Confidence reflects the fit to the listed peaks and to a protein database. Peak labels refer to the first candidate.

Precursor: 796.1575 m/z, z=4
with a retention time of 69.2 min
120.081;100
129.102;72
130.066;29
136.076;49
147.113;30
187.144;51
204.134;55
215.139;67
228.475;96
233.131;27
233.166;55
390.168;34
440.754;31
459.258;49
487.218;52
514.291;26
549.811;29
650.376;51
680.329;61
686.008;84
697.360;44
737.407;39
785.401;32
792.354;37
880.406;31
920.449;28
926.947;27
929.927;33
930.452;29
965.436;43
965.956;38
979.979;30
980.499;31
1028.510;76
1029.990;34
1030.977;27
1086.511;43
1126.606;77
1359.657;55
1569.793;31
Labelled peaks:
147.113 → y1 +K
204.134 → y2 +G
792.354 → y6
920.449 → y7 +K
1359.657 → y11
680.329 → y11++
1569.793 → y13 +PL
785.401 → y13++
979.979 → y16++ +PYE
1028.510 → y17++ +P
686.008 → y17+++
1126.606 → b10
129.102 → y1-H2O
233.166 → a2
390.168 → internal-PYE
487.218 → internal-PPYE
697.360 → internal-PPYEPL
120.081 → F immonium
136.076 → Y immonium
Rank 1: FLEHKGPVFAPPYEPLPENVKFYYDGK (confidence 90%)
Elemental formula: C155H217N33O40
Precursor mass error: +1.5 ppm
Share of listed intensity explained: 55%
Bonds covered: 8 of 26
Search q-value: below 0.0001
Protein match: DNA topoisomerase 1 (TOP1, P11387)
Observed mass: 3180.601 Da
Residues whose order the peaks leave open: F1-A10, P12-E14, P15-L16, P17-V20, F22-D25

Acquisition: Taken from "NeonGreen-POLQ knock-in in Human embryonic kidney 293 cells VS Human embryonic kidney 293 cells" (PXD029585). Material from Homo sapiens was analysed. Enzymatic digestion was performed using trypsin. Fragment spectra were generated by HCD and measured on Orbitrap Exploris 480.